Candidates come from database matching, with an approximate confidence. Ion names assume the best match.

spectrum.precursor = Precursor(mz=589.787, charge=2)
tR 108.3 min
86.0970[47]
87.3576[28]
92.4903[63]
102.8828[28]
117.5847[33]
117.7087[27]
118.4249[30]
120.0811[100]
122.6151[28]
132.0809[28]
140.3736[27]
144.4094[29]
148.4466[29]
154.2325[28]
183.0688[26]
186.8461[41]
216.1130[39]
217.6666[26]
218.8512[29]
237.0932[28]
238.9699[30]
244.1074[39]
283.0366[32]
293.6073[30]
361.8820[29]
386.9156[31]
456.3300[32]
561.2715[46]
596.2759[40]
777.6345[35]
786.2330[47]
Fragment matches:
86.0970 imm L/I
120.0811 imm F
216.1130 a_2
244.1074 b_2
561.2715 y_5
Peptide call: GWFINPMGEK - tentative
Precursor neutral mass: 1177.559 Da

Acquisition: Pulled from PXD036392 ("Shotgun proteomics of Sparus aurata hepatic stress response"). Organism: Sparus aurata. Proteolysis: trypsin. Run on Q Exactive.